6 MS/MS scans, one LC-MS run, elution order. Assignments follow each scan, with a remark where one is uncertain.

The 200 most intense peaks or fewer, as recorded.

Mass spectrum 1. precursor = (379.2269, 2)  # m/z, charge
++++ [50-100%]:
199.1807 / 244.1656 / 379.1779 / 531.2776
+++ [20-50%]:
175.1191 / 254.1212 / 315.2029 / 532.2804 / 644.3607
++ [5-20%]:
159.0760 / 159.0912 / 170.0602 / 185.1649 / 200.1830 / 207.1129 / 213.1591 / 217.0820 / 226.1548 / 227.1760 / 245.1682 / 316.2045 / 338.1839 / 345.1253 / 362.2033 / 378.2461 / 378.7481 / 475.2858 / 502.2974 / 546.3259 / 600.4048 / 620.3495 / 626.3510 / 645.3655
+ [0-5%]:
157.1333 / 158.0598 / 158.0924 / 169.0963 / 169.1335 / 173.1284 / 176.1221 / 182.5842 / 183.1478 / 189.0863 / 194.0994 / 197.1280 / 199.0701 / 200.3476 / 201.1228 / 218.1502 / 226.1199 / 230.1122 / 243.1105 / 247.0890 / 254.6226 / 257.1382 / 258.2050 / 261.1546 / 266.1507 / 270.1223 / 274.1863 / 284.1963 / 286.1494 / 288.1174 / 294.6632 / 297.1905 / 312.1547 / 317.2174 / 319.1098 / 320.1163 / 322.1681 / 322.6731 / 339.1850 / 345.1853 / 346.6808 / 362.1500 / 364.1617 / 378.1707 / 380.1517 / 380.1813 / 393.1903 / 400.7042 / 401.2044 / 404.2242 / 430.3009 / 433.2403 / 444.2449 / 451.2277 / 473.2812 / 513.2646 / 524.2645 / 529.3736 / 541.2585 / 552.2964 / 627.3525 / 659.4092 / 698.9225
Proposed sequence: LLSEAPK - 90%
Error: +1.4 ppm | Cleavages seen: 5 of 6 | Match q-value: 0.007
Peak annotations: internal-AP (169.0963); internal-LS-CO (173.1284); internal-SE-CO (189.0863); internal-SE-H2O (199.0701); a2 (199.1807); a2 isotope (200.1830); internal-LS (201.1228); internal-SE (217.0820); y2-H2O (226.1548); b2 (227.1760); y2 (244.1656); y2 isotope (245.1682); y5-H2O^2 (257.1382); internal-SEA (288.1174); y3-H2O (297.1905); y3 (315.2029); y3 isotope (316.2045); internal-LSEA (401.2044); y4 (444.2449); y5-H2O (513.2646); y5 (531.2776); y5 isotope (532.2804); y6-H2O (626.3510); y6-H2O isotope (627.3525); y6 (644.3607); y6 isotope (645.3655)

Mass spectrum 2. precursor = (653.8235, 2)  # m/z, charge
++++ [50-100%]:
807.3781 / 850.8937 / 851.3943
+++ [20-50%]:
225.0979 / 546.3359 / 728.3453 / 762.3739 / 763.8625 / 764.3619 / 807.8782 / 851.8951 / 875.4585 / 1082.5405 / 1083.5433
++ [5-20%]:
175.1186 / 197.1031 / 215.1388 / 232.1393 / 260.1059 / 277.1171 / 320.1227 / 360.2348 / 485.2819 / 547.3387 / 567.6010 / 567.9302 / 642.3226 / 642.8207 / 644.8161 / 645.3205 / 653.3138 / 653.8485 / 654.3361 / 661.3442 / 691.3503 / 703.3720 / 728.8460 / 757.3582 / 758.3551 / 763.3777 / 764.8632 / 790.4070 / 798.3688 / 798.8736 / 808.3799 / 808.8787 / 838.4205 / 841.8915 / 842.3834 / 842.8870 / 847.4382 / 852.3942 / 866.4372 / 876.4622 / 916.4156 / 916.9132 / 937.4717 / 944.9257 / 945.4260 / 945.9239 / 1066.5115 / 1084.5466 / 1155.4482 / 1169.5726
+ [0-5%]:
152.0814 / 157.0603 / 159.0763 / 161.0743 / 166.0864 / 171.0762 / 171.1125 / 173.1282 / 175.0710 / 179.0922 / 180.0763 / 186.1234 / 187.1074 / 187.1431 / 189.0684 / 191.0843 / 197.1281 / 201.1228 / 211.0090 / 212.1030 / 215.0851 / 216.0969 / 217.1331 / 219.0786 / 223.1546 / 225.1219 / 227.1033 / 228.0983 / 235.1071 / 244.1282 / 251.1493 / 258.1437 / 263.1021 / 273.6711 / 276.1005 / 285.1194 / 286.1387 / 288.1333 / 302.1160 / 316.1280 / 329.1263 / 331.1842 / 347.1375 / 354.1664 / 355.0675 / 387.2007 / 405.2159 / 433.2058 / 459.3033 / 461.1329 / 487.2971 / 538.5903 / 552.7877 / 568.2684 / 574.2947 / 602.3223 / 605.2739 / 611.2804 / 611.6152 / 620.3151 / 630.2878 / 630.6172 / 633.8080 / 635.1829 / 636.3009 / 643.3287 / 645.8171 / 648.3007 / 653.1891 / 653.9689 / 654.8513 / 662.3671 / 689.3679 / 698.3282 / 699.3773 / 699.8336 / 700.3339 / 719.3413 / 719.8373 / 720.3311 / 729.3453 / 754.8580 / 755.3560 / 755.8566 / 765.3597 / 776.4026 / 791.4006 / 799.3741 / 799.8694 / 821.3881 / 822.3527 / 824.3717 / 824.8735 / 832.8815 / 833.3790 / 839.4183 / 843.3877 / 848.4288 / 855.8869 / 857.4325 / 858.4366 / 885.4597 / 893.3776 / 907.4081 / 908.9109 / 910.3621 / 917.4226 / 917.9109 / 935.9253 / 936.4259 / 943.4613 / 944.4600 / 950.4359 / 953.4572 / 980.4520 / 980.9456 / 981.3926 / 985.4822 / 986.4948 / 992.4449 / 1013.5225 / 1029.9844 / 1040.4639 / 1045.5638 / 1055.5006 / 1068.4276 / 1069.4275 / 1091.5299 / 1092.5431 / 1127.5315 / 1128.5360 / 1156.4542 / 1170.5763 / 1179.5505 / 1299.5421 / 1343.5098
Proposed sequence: none found

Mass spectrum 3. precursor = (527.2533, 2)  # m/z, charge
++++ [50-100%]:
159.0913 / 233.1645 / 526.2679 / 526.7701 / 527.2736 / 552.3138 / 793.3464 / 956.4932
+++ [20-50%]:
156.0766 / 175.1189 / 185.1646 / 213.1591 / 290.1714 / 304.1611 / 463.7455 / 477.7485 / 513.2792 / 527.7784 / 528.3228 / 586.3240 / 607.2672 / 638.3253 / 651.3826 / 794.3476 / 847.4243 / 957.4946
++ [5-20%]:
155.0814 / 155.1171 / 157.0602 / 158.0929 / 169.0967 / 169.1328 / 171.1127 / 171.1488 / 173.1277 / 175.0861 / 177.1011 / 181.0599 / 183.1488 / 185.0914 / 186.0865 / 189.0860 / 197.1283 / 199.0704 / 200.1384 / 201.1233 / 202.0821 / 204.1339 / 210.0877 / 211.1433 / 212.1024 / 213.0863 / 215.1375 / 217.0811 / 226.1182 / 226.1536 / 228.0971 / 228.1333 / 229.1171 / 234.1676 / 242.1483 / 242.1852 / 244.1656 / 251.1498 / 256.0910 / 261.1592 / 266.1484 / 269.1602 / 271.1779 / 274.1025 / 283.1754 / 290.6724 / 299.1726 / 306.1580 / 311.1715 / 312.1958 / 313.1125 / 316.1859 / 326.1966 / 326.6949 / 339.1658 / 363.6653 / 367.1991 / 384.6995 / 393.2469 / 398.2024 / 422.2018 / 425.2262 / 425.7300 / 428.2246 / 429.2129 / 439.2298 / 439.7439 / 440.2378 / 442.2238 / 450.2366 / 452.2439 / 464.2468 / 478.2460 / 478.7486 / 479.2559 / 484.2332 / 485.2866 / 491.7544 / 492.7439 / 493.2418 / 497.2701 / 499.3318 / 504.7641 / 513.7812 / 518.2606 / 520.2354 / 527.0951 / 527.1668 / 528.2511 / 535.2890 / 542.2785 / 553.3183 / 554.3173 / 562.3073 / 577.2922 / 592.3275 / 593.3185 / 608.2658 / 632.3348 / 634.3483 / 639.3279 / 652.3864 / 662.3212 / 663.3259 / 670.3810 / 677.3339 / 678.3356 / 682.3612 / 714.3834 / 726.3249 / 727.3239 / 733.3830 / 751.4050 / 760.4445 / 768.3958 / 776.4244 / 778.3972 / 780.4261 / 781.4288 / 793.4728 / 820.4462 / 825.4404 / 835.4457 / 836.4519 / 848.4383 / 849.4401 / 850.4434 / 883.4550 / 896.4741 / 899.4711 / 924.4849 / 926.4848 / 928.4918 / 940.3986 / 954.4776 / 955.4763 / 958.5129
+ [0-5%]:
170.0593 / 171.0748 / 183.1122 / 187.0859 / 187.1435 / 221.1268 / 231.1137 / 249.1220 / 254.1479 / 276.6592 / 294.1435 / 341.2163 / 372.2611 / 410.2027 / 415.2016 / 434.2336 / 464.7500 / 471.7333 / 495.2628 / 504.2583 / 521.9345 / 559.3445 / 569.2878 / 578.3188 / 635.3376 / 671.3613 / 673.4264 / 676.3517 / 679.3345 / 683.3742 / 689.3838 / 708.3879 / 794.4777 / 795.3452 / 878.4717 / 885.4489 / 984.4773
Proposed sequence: LFWSTDER - 90%
Error: -0.6 ppm | Cleavages seen: 5 of 7 | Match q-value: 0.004
Peak annotations: y1-NH3 (158.0929); Imm-W (159.0913); y1 (175.1189); a2 (233.1645); a2 isotope (234.1676); b2 (261.1592); y2 (304.1611); y4 (520.2354); y5 (607.2672); y5 isotope (608.2658); y6 (793.3464); y6 isotope (794.3476); y6 2nd isotope (795.3452)

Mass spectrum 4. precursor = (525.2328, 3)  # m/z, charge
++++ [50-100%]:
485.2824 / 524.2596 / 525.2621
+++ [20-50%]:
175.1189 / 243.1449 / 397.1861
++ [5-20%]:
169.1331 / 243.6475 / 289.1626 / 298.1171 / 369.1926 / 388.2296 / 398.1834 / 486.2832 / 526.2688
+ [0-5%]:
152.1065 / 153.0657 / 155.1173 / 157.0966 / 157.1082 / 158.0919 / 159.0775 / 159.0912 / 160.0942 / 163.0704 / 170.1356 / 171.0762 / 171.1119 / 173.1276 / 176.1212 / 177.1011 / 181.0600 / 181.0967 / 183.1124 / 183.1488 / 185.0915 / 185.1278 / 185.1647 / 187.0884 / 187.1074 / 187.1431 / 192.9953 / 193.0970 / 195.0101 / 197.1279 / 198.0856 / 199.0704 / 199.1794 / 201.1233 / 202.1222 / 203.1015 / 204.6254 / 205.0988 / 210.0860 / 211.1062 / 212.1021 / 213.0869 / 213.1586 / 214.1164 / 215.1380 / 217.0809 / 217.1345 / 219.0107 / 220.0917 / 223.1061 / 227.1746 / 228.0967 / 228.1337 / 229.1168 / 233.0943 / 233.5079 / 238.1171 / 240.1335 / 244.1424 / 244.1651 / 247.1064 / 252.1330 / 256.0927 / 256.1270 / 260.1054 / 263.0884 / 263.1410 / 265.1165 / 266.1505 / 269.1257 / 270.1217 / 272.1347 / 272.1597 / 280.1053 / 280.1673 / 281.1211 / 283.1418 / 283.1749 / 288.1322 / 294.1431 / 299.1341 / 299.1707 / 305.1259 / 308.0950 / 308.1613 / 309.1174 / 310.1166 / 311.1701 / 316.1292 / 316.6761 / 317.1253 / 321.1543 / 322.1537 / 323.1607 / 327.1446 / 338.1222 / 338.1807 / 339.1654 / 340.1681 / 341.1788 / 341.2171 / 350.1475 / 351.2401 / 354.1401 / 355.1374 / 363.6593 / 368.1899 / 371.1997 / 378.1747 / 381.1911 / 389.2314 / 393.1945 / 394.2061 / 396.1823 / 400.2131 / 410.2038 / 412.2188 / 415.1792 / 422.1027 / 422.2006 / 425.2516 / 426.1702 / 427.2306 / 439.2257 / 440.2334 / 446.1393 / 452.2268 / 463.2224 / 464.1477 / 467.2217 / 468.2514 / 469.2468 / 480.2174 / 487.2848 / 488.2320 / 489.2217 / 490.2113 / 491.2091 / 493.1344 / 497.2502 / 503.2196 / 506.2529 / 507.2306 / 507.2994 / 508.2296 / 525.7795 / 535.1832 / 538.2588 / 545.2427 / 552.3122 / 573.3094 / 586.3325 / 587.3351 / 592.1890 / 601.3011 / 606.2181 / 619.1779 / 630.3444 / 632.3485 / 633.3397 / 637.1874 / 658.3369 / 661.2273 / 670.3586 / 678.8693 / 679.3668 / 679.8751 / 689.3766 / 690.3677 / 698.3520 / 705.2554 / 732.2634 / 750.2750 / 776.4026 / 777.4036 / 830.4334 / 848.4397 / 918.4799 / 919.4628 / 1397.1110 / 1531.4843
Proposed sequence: no confident match

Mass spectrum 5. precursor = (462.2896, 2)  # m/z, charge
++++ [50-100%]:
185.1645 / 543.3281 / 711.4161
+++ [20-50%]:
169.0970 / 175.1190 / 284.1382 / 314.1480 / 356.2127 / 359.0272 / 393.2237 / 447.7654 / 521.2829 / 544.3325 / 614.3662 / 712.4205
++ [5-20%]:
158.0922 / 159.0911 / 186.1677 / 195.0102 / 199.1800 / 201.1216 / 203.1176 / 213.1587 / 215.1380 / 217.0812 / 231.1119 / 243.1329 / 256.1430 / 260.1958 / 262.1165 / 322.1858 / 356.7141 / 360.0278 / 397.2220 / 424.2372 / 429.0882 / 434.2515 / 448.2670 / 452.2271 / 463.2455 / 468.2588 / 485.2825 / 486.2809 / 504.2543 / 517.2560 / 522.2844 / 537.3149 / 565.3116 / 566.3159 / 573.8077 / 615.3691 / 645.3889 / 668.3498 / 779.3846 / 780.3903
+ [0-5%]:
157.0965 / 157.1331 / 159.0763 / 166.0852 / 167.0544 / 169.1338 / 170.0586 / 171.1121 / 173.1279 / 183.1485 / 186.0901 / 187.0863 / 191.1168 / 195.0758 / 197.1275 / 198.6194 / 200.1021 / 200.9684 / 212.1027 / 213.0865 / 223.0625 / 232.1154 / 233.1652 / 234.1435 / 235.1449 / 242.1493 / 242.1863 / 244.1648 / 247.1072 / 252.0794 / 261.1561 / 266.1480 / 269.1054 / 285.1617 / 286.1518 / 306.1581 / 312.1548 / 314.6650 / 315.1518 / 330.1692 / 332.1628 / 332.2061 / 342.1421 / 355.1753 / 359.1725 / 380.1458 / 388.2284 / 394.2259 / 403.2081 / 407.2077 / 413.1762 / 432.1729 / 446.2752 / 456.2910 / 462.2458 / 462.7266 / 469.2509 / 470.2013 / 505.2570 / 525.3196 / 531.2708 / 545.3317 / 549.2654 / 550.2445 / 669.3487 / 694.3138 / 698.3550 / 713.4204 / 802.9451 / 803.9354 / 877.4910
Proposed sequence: VLPAPWLK - 80%; alternatively something unlisted - 20%
Peak annotations: Imm-W (159.0911); a2 (185.1645); a2 isotope (186.1677); b2 (213.1587); y2-H2O (242.1863); y2 (260.1958); internal-PAP (266.1480); internal-APW (355.1753); y6^2 (356.2127); y6^2 isotope (356.7141); internal-PWL (397.2220); y3 (446.2752); internal-PAPW (452.2271); internal-APWL (468.2588); y4-H2O (525.3196); y4 (543.3281); y4 isotope (544.3325); y4 2nd isotope (545.3317); internal-PAPWL (565.3116); internal-PAPWL isotope (566.3159); y5 (614.3662); y5 isotope (615.3691); y6 (711.4161); y6 isotope (712.4205); y6 2nd isotope (713.4204)

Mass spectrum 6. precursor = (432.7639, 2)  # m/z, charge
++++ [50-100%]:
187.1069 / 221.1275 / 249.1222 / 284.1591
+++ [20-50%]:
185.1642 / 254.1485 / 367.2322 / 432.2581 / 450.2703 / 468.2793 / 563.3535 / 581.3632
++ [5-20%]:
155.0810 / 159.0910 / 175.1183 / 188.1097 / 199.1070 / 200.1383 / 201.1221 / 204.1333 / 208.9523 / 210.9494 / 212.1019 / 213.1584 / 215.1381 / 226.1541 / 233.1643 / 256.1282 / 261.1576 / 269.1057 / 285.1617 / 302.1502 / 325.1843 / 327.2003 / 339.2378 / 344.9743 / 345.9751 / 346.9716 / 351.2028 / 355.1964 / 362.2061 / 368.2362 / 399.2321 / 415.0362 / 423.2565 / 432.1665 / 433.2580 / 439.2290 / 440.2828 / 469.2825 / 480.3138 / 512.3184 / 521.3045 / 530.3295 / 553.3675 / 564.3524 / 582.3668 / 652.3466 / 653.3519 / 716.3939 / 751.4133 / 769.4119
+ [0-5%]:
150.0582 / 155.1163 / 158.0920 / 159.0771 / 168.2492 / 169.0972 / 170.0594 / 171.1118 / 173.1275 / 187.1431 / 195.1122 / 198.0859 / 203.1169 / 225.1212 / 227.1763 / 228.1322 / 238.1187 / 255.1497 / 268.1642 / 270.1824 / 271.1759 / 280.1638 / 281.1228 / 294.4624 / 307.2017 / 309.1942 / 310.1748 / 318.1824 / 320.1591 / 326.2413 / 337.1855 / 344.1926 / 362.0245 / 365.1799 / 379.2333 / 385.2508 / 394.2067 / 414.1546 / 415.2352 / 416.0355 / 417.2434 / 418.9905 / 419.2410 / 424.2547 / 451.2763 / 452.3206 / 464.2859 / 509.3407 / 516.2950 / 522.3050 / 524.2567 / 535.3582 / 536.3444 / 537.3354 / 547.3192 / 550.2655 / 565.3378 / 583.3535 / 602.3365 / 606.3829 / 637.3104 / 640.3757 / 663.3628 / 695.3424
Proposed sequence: unidentified

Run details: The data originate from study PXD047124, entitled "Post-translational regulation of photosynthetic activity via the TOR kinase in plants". Sample: Nicotiana benthamiana. The study asks how TOR kinase regulates the chloroplast ppGpp synthase RSH3. Proteomic runs in Nicotiana benthamiana leaves test proximity labelling of proteins by TurboID-LST8 against a TurboID-YFP control (with or without co-expressed RSH3-GFP, 30 min or 2 h biotin). They also map phosphosites on immunoprecipitated RSH3 N-terminal region-GFP after TOR inhibition with AZD-8055 or a mock control. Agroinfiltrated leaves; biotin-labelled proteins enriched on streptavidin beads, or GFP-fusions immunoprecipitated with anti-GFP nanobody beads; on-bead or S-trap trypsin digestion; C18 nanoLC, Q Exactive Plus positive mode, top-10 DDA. The sample: material: leaf; treatment: AZD-8055 (TOR inhibitor); dose: 10 µM. The proteins were cleaved with trypsin. Fragmentation by HCD.